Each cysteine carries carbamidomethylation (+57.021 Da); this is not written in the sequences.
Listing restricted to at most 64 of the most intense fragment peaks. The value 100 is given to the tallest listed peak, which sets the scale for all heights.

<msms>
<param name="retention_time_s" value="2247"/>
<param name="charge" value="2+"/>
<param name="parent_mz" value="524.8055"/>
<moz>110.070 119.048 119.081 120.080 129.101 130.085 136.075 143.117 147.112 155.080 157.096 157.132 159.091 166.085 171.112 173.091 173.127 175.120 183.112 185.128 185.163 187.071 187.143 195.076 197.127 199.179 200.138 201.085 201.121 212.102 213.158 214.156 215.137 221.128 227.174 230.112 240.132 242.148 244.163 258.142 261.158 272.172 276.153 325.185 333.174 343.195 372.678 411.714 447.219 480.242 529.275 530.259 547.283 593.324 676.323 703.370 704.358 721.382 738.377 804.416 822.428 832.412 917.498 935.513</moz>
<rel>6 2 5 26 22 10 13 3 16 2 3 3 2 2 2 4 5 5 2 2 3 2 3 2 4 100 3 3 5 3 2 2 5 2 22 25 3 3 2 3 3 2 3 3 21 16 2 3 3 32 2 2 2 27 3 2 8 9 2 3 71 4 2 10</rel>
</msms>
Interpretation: LITQLFGEK (99%)
Chemical formula: C49H81N11O14 | Calculated monoisotopic mass: 1047.5964 Da | Error: +0.0 ppm | Cleavages seen: 8 of 8 | Neutral mass: 1047.596 Da
Peaks accounted for: 147.112 [y1] | 276.153 [y2] | 333.174 [y3] | 480.242 [y4] | 593.324 [y5] | 721.382 [y6] | 822.428 [y7] | 411.714 [y7^2] | 935.513 [y8] | 227.174 [b2] | 129.101 [y1-H2O] | 130.085 [y1-NH3] | 258.142 [y2-H2O] | 703.370 [y6-H2O] | 704.358 [y6-NH3] | 804.416 [y7-H2O] | 917.498 [y8-H2O] | 199.179 [a2] | 187.071 [internal GE] | 187.143 [internal IT-CO] | 197.127 [internal IT-H2O] | 212.102 [internal TQ-H2O] | 214.156 [internal QL-CO] | 215.137 [internal IT] | 230.112 [internal TQ] | 242.148 [internal QL] | 261.158 [internal LF] | 325.185 [internal ITQ-H2O] | 343.195 [internal ITQ] | 447.219 [internal LFGE] | 120.080 [imm(F)]

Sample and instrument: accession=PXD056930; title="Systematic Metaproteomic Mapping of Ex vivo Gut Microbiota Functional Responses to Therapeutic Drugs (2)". Sample details: organism: human gut metagenome; material: feces (ex vivo cultured gut microbiota). For digestion, trypsin was used. Fragment spectra were generated by HCD and measured on Orbitrap Exploris 480.